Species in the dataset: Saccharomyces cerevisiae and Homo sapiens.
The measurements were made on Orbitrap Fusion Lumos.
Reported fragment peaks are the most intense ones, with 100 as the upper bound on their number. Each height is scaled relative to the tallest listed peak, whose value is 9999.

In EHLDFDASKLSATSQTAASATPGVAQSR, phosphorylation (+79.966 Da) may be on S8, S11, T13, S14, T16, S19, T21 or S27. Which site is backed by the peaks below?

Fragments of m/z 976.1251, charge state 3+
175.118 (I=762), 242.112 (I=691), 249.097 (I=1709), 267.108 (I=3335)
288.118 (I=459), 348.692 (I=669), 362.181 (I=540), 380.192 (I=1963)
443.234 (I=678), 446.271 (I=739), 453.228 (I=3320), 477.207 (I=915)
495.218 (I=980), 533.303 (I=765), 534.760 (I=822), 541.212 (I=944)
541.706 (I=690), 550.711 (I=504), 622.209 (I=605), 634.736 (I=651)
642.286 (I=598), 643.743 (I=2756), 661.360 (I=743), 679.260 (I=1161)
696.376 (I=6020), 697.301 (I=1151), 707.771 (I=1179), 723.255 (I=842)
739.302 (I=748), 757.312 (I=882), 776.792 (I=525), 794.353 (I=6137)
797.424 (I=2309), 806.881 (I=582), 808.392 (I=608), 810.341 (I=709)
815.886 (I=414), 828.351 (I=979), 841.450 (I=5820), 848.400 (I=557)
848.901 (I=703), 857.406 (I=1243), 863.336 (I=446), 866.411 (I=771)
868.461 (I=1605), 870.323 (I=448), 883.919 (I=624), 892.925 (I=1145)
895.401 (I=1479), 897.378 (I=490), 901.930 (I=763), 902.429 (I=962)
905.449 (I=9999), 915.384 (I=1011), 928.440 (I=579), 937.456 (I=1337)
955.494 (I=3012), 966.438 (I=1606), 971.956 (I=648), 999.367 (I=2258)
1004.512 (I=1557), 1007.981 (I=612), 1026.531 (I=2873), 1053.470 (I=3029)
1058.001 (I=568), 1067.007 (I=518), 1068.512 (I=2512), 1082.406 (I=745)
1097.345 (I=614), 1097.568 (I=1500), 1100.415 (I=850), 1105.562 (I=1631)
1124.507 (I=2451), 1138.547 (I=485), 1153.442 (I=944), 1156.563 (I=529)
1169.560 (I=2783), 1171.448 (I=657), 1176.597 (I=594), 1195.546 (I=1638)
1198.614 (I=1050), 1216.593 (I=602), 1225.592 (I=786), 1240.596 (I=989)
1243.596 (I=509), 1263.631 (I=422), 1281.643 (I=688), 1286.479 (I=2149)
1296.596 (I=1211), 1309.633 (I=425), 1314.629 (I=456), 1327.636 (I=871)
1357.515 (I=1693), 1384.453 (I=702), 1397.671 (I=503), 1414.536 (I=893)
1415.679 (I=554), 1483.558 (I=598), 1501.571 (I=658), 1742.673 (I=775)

What is seen for y(4) at 541.212, y(6) at 697.301 and y(7) at 794.353 fits S27 and does not fit T21. y(7) at 794.353, y(8) at 895.401 and y(9) at 966.438: consistent with S27, not with S19. The modification must be on S27, not on T16, to fit y(7) at 794.353, y(10) at 1053.470 and y(11) at 1124.507. The site of modification is S27; the peptide is EHLDFDASKLSATSQTAASATPGVAQS[+79.9663]R.

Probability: 0.99
Annotated peaks: {"y(1)": 175.118, "b(2)-H2O": 249.097, "b(2)": 267.108, "y(7)-H3PO4++": 348.692, "b(3)-H2O": 362.181, "b(3)": 380.192, "y(4)-H3PO4": 443.234, "b(4)-H2O": 477.207, "b(4)": 495.218, "y(4)": 541.212, "b(5)": 642.286, "y(7)-H3PO4": 696.376, "y(6)": 697.301, "b(6)-H2O": 739.302, "b(6)": 757.312, "y(7)": 794.353, "y(8)-H3PO4": 797.424, "b(7)-H2O": 810.341, "b(15)++": 815.886, "b(7)": 828.351, "b(16)-H2O++": 857.406, "b(16)++": 866.411, "y(9)-H3PO4": 868.461, "b(17)-H2O++": 892.925, "y(8)": 895.401, "b(8)-H2O": 897.378, "b(17)++": 901.930, "b(17)++ iso1": 902.429, "b(8)": 915.384, "b(18)-H2O++": 928.440, "b(18)++": 937.456, "y(10)-H3PO4": 955.494, "y(9)": 966.438, "b(19)-H2O++": 971.956, "y(11)-H3PO4": 1026.531, "y(10)": 1053.470, "b(21)-H2O++": 1058.001, "b(21)++": 1067.007, "y(12)-H3PO4": 1097.568, "y(11)": 1124.507, "b(10)-H2O": 1138.547, "b(10)": 1156.563, "y(12)": 1195.546, "y(13)-H3PO4": 1198.614, "b(11)-H2O": 1225.592, "b(11)": 1243.596, "y(26)-H3PO4++": 1281.643, "y(13)": 1296.596, "b(12)": 1314.629, "b(27)-H3PO4++": 1327.636, "b(13)-H2O": 1397.671, "b(13)": 1415.679}